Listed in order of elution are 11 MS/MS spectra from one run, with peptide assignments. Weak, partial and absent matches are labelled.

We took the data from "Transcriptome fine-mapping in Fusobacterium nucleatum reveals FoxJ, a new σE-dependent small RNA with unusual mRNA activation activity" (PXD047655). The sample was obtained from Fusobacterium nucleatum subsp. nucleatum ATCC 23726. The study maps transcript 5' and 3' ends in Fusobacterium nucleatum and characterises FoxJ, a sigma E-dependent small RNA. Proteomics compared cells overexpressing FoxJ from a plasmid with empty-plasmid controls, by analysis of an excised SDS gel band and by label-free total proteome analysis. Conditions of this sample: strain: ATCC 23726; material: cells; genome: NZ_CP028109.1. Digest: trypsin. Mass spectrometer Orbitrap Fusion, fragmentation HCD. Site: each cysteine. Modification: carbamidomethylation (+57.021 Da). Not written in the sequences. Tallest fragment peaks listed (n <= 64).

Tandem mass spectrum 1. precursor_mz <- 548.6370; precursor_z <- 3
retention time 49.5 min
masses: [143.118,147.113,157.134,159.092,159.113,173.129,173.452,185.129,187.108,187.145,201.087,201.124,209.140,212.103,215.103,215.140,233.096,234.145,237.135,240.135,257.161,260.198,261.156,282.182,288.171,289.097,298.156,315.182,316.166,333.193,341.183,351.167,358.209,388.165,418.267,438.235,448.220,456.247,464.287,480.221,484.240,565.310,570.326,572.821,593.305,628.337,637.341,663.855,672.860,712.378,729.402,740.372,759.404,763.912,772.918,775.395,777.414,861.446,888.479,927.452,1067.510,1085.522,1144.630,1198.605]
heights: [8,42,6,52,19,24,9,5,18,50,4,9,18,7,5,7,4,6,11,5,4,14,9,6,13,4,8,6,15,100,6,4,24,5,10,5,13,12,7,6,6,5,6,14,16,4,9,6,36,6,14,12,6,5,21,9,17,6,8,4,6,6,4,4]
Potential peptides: {"VSIAENK(me)INNEGTIK": "85%"}
Peak annotations: 147.113 y1+; 672.860 y12++; 772.918 y14++; 159.113 a2+; 187.108 b2+; 572.821 y10++; 729.402 y13++; 260.198 y2+; 418.267 y4+; 637.341 y11++; 201.124 y4-NH3++; 775.395 y7+; 888.479 y8+; 663.855 y12-H2O++; 282.182 b3-H2O+; 763.912 y14-H2O++; 628.337 y11-H2O++; 1144.630 y10+

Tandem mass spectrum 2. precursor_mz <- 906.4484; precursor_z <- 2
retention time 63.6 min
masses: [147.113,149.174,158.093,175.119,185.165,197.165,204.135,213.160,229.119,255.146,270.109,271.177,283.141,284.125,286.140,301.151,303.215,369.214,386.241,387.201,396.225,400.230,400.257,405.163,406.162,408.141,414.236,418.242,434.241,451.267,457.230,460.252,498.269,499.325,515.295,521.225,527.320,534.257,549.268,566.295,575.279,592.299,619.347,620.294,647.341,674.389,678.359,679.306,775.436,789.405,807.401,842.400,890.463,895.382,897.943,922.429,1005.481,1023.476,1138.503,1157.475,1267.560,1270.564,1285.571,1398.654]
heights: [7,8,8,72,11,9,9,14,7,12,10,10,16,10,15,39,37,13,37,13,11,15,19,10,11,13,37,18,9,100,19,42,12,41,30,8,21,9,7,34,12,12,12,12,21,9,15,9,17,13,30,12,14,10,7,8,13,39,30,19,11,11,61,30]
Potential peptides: {"KGDIIFDTDEYPN(deam)RK": "99%"}
Peak annotations: 1285.571 y10+; 499.325 a5+; 301.151 b3+; 1023.476 y8+; 303.215 y2+; 386.241 a4+; 414.236 b4+; 515.295 y4+; 1398.654 y11+; 1138.503 y9+; 807.401 y6+; 527.320 b5+; 418.242 y3+; 283.141 b3-H2O+; 400.230 y3-H2O+; 678.359 y5+; 286.140 internal GDI; 890.463 b8+; 408.141 internal DEY; 842.400 y14++; 498.269 y4-NH3+; 396.225 b4-H2O+; 1267.560 y10-H2O+; 284.125 b3-NH3+; 674.389 b6+; 922.429 y7+; 229.119 internal DI; 147.113 y1+

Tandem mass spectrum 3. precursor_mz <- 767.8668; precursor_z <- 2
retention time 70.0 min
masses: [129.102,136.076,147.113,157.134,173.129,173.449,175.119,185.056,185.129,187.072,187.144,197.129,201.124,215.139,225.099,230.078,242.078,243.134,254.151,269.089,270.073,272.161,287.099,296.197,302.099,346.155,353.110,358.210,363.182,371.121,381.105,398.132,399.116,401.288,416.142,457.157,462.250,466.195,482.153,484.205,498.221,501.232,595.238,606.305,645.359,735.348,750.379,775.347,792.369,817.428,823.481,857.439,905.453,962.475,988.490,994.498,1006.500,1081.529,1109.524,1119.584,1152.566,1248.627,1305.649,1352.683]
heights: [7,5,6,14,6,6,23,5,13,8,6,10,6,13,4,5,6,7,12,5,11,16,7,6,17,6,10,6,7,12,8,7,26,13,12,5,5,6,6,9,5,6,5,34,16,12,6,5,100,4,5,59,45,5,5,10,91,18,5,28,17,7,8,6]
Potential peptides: {"NN(deam)GEITIGEGSVGMR": "95%"}
Peak annotations: 792.369 y8+; 1006.500 y10+; 905.453 y9+; 606.305 y6+; 1119.584 y11+; 399.116 b4-NH3+; 175.119 y1+; 302.099 internal N(deam)GE; 272.161 internal TIG; 215.139 internal IT; 416.142 b4+; 254.151 internal TIG-H2O; 735.348 y7+; 270.073 b3-NH3+; 197.129 internal IT-H2O; 187.072 internal GE; 1305.649 y13+; 287.099 b3+; 243.134 internal EI; 398.132 b4-H2O+; 1248.627 y12+; 363.182 y3+; 187.144 internal IT-CO; 346.155 y3-NH3+; 988.490 y10-H2O+; 269.089 b3-H2O+; 462.250 y4+; 775.347 y8-NH3+; 230.078 b2+

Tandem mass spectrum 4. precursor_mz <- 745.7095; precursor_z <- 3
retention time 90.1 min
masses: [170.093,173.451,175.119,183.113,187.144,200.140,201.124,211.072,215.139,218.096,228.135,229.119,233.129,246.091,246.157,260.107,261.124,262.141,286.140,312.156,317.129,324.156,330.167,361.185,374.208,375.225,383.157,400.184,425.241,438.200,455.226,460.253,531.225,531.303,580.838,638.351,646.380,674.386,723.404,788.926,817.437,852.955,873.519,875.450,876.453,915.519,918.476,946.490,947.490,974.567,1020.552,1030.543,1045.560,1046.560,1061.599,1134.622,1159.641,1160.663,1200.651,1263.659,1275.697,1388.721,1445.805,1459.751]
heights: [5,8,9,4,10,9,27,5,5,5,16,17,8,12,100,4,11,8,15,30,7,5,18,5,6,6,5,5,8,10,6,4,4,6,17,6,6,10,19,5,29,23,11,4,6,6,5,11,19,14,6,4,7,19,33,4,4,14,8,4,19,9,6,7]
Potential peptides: {"GDLNMAGMGLDVSTGK(me)TIVDAR": "90%"}
Peak annotations: 246.157 y2+; 1061.599 y10+; 817.437 y16++; 201.124 internal DL-CO; 852.955 y17++; 723.404 y14++; 1275.697 y12+; 229.119 internal DL; 580.838 y11++; 228.135 internal LN; 286.140 b3+; 1160.663 y11+; 974.567 y9+; 246.091 internal NM; 873.519 y8+; 187.144 internal TI-CO; 674.386 y6+; 175.119 y1+; 200.140 internal GK(me); 317.129 internal NMA; 638.351 y12++; 531.303 y10++; 1445.805 y14+; 215.139 internal TI; 788.926 y15++; 400.184 b4+; 218.096 internal NM-CO; 383.157 b4-NH3+; 918.476 y18++; 361.185 y3+; 260.107 internal MAG; 531.225 b5+; 460.253 y4+

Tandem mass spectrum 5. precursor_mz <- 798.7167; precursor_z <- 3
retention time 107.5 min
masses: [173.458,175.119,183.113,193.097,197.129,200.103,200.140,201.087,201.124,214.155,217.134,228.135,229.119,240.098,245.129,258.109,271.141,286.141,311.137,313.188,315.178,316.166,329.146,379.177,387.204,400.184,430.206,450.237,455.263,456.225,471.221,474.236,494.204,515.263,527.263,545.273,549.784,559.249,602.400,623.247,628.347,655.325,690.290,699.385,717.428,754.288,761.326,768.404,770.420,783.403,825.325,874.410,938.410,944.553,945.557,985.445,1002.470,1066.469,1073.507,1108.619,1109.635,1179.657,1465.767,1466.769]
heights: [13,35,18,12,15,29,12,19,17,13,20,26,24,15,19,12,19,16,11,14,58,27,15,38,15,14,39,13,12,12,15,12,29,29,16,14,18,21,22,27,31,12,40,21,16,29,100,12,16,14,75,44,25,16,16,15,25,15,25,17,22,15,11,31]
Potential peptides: {"GTPFAAQIAAEQAAQIAMEN(deam)GM(ox)R selected as M+1": "40%"}
Peak annotations: 761.326 y7-CH4SO+; 825.325 y7+; 315.178 y3-CH4SO+; 874.410 y8-CH4SO+; 690.290 y6-CH4SO+; 430.206 y4-CH4SO+; 379.177 y3+; 175.119 y1+; 628.347 internal PFAAQI; 754.288 y6+; 494.204 y4+; 515.263 internal PFAAQ; 623.247 y5+; 316.166 internal PFA; 228.135 a3+; 1073.507 y10-CH4SO+; 1002.470 y9-CH4SO+; 938.410 y8+; 559.249 y5-CH4SO+; 271.141 internal AAQ; 527.263 b6-H2O+; 1066.469 y9+; 329.146 internal AEQ; 387.204 internal PFAA; 313.188 internal AQI; 545.273 b6+; 400.184 internal AAEQ; 474.236 b5+; 655.325 b7-H2O+; 768.404 b8-H2O+; 456.225 b5-H2O+; 311.137 internal AEQ-H2O

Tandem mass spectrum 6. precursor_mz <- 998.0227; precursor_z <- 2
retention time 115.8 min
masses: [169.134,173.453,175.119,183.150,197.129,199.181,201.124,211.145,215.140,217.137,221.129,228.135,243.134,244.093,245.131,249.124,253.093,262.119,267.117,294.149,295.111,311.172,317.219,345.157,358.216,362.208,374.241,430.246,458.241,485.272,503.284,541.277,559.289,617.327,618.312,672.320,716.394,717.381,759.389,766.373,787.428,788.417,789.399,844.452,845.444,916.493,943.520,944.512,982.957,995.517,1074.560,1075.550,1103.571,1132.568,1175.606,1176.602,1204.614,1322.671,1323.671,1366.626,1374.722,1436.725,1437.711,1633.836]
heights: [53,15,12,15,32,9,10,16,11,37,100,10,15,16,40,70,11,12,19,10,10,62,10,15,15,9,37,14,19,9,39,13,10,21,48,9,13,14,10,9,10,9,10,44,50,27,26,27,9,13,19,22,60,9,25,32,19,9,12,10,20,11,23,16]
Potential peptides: {"TFLPVNFTMVGAVN(deam)EGGIK": "98%"}
Peak annotations: 221.129 a2+; 249.124 b2+; 311.172 internal PVN; 845.444 y9+; 618.312 y6+; 503.284 y5+; 374.241 y4+; 1176.602 y12+; 944.512 y10+; 1437.711 y14+; 1075.550 y11+; 458.241 internal PVNF; 1633.836 y16+; 244.093 internal EGG; 358.216 internal FLP; 717.381 y7+; 1323.671 y13+; 559.289 internal PVNFT; 228.135 internal VGA; 317.219 y3+; 362.208 b3+; 485.272 y5-H2O+; 788.417 y8+

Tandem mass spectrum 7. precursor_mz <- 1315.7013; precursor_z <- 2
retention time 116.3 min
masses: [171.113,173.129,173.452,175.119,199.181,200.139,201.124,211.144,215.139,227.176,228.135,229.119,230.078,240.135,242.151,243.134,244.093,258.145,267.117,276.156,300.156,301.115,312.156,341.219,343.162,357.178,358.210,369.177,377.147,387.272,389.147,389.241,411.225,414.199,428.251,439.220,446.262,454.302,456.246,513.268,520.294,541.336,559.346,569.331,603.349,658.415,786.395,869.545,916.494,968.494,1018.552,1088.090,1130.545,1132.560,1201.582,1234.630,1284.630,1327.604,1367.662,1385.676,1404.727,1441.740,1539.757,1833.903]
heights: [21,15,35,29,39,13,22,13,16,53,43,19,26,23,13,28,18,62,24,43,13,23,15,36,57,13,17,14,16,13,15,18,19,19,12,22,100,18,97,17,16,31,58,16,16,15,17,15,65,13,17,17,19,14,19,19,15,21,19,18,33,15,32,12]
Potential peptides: unknown

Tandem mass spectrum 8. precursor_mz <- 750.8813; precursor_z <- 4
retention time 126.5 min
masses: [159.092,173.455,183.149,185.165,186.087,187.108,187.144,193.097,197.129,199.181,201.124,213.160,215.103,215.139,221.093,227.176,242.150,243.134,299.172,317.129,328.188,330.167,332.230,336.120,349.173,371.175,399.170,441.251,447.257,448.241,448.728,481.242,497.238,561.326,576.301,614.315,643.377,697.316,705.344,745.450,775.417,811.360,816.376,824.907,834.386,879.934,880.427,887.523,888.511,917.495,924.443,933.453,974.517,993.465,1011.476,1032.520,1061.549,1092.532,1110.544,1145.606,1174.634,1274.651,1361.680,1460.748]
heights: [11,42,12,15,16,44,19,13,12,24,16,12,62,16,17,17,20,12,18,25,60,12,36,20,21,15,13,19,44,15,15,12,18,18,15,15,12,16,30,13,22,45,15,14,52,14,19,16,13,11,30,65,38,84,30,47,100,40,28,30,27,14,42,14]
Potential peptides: {"TLEHTDNLSVIQGMVSELVVEEEN(deam)GKK selected as M+1": "90%"}
Peak annotations: 993.465 b9-H2O+; 933.453 y8+; 328.188 internal VVE; 834.386 y7+; 1032.520 y9+; 811.360 b7+; 187.108 internal SV; 447.257 y4+; 1361.680 y12+; 1092.532 b10-H2O+; 332.230 y3+; 924.443 b8+; 1145.606 y10+; 705.344 y6+; 1011.476 b9+; 1110.544 b10+; 317.129 internal QGM; 242.150 internal IQ; 880.427 y16-NH3++; 187.144 a2+; 299.172 internal IQG; 497.238 b9-H2O++; 186.087 internal QG; 201.124 internal LS; 697.316 b6+; 215.139 b2+; 185.165 internal VI-CO; 816.376 y7-H2O+; 576.301 y5+; 879.934 y16-H2O++; 824.907 y15++; 1274.651 y11+; 1460.748 y13+; 330.167 internal SEL; 243.134 internal LE; 213.160 internal VI; 481.242 b4+; 197.129 b2-H2O+

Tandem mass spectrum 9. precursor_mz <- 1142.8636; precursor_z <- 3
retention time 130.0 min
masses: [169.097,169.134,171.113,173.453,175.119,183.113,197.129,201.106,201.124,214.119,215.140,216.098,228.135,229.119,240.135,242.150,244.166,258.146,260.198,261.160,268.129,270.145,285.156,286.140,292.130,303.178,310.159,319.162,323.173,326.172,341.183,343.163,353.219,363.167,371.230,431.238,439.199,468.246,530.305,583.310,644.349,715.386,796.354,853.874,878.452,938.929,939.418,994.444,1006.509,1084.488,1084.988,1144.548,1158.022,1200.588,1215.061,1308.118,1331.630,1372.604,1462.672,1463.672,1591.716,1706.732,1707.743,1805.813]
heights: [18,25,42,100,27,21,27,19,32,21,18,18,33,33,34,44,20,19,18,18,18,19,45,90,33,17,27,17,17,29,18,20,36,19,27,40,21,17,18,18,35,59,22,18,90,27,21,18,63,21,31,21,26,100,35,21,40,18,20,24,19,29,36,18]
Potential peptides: {"LN(deam)GIGNNESVLFYQAVDEMMGHQYANVQQR": "55%", "LNGIGN(deam)NESVLFYQAVDEMMGHQYANVQQR": "20%", "LNGIGNN(deam)ESVLFYQAVDEMMGHQYANVQQR": "20%"}
Same sequence; the site is what is uncertain.
Peak annotations, assuming the first: 1200.588 y10+; 878.452 y7+; 286.140 b3+; 1006.509 y8+; 715.386 y6+; 285.156 internal IGN; 171.113 internal GI; 1331.630 y11+; 431.238 y3+; 1707.743 y14+ M+1; 644.349 y5+; 292.130 internal YQ; 229.119 b2+; 228.135 internal VQ; 201.124 a2+; 1084.988 y18++ M+1; 1706.732 y14+; 175.119 y1+; 938.929 y16++; 1158.022 y19++; 1463.672 y12+ M+1; 796.354 y13++; 439.199 internal FYQ; 1084.488 y18++; 214.119 internal NV; 1462.672 y12+; 343.163 internal N(deam)GIG; 258.146 a3+; 363.167 internal YQA; 1591.716 y13+; 261.160 internal LF; 268.129 b3-H2O+; 530.305 y4+; 853.874 y14++; 1805.813 y15+; 994.444 y17-NH3++; 303.178 y2+

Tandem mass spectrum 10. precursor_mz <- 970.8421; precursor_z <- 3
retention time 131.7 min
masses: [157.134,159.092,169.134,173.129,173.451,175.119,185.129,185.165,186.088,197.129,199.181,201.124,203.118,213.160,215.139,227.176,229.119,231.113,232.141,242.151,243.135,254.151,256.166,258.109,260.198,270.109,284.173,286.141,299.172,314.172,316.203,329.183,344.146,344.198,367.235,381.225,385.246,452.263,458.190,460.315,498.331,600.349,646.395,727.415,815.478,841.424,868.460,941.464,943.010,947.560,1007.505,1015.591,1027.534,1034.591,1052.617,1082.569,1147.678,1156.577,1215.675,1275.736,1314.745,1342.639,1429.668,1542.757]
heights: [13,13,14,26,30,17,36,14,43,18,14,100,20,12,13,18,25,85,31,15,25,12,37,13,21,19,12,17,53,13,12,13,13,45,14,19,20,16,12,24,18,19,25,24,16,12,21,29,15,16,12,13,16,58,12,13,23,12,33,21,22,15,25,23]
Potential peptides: {"IAVLEEGEAGVAMSSGMGAISSTLWTVLK selected as M+3": "90%"}
Peak annotations: 1034.591 y9+; 185.129 b2+; 646.395 y5+; 460.315 y4+; 1147.678 y10+; 1275.736 y12+; 260.198 y2+; 947.560 y8+; 157.134 a2+; 159.092 W immonium

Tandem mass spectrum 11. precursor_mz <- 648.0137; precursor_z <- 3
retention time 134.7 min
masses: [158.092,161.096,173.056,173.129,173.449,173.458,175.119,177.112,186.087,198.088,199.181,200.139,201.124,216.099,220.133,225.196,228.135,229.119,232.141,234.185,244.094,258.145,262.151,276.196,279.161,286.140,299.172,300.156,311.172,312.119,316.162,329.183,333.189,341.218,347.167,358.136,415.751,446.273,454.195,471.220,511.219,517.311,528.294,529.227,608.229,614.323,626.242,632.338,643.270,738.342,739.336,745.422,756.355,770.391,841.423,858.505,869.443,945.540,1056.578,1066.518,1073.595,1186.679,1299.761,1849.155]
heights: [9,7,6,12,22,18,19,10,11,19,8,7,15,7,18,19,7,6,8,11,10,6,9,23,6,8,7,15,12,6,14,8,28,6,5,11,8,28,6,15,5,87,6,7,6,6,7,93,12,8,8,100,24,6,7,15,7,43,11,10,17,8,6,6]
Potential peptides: {"DGLN(deam)QNIIQSILDAIASR": "90%", "DGLNQ(deam)NIIQSILDAIASR": "5%"}
Same sequence; the site is what is uncertain.
Peak annotations, assuming the first: 745.422 y7+; 632.338 y6+; 517.311 y5+; 945.540 y9+; 333.189 y3+; 446.273 y4+; 756.355 b7+; 175.119 y1+; 198.088 internal QS-H2O; 1073.595 y10+; 201.124 internal SI; 471.220 internal LN(deam)QN; 858.505 y8+; 300.156 internal LDA; 316.162 y3-NH3+; 643.270 b6+; 173.129 internal SI-CO; 311.172 internal IQS-H2O; 358.136 internal N(deam)QN; 1056.578 y10-NH3+; 244.094 internal N(deam)Q; 1066.518 b10-H2O+; 262.151 y2+; 158.092 y1-NH3+; 1186.679 y11+; 738.342 b7-H2O+; 329.183 internal IQS; 286.140 b3+; 200.139 internal NI-CO; 216.099 internal QS; 529.227 b5+; 626.242 b6-NH3+; 228.135 internal NI; 869.443 b8+; 528.294 y10-H2O++; 258.145 a3+; 229.119 internal LN(deam); 173.056 b2+; 614.323 y6-H2O+; 1299.761 y12+; 341.218 internal NII; 511.219 b5-H2O+